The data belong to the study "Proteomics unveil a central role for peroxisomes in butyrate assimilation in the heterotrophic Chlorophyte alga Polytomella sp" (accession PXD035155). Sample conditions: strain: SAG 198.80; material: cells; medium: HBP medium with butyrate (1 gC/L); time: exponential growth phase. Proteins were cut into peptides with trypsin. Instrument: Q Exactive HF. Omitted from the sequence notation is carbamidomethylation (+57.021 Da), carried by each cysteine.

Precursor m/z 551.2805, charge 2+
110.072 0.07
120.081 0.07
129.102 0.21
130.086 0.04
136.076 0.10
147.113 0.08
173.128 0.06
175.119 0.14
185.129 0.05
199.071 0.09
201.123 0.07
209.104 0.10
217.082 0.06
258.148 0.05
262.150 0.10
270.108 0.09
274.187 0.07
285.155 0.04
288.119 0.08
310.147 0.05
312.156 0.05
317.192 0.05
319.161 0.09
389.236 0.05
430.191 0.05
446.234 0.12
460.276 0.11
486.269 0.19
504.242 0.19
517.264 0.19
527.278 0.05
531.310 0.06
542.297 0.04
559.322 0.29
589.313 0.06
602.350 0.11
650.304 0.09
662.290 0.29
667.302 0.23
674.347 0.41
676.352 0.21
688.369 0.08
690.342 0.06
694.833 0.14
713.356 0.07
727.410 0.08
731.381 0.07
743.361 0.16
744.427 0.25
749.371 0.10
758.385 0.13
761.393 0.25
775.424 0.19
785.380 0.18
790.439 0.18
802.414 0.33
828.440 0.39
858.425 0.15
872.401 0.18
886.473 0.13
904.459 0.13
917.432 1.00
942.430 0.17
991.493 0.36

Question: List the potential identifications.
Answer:
1) ALDQDLEAAR: very strong

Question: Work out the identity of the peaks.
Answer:
y8	917.432
y6	674.347
y7	802.414
y5	559.322
b7	785.380
y1	175.119
y4	446.234
b2	185.129
y3	317.192
y5-NH3	542.297

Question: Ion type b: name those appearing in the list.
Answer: b2 and b7.

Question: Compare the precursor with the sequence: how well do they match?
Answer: Calculation gives m/z 551.2804, hence an error of +0.2 ppm.

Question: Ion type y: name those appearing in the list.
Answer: y1, y3, y4, y5, y6, y7 and y8.

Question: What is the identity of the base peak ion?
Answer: m/z 917.432: y8, the last 8 residues (DQDLEAAR), charge 1+.